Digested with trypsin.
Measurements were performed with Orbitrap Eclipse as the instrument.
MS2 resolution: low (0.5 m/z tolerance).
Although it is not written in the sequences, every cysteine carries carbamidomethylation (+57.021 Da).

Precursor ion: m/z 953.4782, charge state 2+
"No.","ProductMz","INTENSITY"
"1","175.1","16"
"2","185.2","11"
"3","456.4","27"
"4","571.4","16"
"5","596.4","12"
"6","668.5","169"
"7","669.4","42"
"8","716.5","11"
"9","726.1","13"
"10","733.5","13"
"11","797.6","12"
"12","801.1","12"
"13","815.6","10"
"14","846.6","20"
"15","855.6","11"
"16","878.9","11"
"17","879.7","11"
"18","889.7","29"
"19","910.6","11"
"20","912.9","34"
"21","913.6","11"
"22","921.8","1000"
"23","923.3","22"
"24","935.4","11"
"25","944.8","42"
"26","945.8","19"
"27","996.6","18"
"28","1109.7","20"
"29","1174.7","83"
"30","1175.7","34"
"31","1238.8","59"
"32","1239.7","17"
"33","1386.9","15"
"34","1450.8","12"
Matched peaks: b4 = 456.4, b6 = 668.5, b6 13C = 669.4, y7 = 910.6, parent-H2O^2+ = 944.8, b9 = 996.6, b10 = 1109.7, y10 = 1238.8, y10 13C = 1239.7
Call: VLSRPN[Deamidated]AQELPSM[Oxidation]YQR [highly likely]
Modified residues: deamidation on N6 and oxidation on M13
Calculated mass: 1904.9414 Da
Precursor error: +0.2 ppm
Explained intensity: 22%
Backbone bonds with an ion: 4 of 15
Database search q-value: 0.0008
Observed mass: 1904.942 Da